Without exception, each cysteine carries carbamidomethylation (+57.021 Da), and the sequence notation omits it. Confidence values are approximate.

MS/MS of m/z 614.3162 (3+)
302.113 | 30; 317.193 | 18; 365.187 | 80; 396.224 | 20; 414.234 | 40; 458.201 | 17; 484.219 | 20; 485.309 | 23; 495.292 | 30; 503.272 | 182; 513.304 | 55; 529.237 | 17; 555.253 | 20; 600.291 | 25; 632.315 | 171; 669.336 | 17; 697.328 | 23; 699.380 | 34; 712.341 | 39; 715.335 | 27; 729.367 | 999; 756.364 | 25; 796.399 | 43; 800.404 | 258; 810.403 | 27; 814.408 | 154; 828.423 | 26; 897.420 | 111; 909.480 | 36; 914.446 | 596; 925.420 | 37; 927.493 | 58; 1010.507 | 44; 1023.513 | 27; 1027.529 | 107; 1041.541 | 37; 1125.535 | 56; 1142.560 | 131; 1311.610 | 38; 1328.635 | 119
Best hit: VTGVGVWDINAPEWAAR
Conf.: firm
Chemical formula: C84H125N23O24; Bonds covered: 10 of 16; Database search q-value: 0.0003; Protein match: Extracellular nuclease (CMN_00751, A0AAI9EJP9); Location: 573-589; Neutral mass: 1839.927 Da; Order taken from the database: V1-G5, A15-R17
Annotated peaks: 302.113 [WD internal], 317.193 [y3], 365.187 [y6²⁺], 396.224 [b5-H2O], 414.234 [b5], 458.201 [GVWD internal], 484.219 [APEW internal], 485.309 [a6], 495.292 [b6-H2O], 503.272 [y4], 513.304 [b6], 529.237 [WDIN internal], 555.253 [PEWAA internal], 632.315 [y5], 699.380 [b7], 712.341 [y6-NH3], 729.367 [y6], 796.399 [b8-H2O], 800.404 [y7], 814.408 [b8], 897.420 [y8-NH3], 909.480 [b9-H2O], 914.446 [y8], 927.493 [b9], 1010.507 [y9-NH3], 1027.529 [y9], 1041.541 [b10], 1125.535 [y10-NH3], 1142.560 [y10], 1311.610 [y11-NH3], 1328.635 [y11]

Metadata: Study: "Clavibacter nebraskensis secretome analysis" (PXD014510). The biological source of the sample is Clavibacter nebraskensis NCPPB 2581. The sample: material: bacterial secretome; strain: DOAB232 (weakly aggressive); medium: tomato xylem sap (non-host). Digestion was done with trypsin. Instrument = Q Exactive.